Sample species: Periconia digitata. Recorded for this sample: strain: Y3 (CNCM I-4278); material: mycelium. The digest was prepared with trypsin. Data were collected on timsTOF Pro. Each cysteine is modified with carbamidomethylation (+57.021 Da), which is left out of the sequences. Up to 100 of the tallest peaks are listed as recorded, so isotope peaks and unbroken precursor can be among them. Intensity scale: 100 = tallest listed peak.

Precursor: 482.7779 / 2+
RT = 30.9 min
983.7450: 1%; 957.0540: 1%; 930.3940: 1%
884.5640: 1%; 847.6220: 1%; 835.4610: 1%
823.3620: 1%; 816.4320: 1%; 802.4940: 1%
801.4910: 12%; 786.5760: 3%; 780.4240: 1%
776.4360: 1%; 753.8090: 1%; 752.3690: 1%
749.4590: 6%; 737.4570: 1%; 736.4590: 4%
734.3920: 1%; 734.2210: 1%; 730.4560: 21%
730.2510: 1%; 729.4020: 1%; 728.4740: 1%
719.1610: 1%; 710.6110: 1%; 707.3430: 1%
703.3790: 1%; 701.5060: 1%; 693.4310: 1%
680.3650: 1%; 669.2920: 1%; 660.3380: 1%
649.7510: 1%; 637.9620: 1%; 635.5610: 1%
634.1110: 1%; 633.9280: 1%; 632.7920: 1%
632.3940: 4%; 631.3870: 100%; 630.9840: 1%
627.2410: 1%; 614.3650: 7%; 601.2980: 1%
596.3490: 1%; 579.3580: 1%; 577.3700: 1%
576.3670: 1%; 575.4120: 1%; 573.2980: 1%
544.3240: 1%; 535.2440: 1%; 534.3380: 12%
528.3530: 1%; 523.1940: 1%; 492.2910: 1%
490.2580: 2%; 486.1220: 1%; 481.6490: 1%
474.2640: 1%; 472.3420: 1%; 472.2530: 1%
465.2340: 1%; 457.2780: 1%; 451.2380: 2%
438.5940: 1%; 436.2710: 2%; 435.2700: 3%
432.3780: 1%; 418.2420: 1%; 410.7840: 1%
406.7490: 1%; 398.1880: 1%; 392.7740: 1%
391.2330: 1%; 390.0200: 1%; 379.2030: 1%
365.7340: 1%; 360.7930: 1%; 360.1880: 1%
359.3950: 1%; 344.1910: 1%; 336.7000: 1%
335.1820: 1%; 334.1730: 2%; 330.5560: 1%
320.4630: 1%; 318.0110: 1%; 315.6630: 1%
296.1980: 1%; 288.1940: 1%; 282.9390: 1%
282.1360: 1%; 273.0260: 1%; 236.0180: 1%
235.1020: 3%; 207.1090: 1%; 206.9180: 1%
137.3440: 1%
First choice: YAVPVFIR
Conf.: 99%
Modified residues: none | Calculated mass: 963.5542 Da | Intensity explained: 73% | Cleavages seen: 5 of 7
Ions assigned: 207.11 [a(2)]; 334.17 [b(3)]; 365.73 [y(6) 2+]; 418.24 [y(3)-NH3]; 435.27 [y(3)]; 436.27 [y(3) M+1]; 457.28 [int(PVFI)]; 474.26 [precursor-NH3 2+]; 534.34 [y(4)]; 614.37 [y(5)-NH3]; 631.39 [y(5)]; 632.39 [y(5) M+1]; 730.46 [y(6)]; 801.49 [y(7)]; 802.49 [y(7) M+1]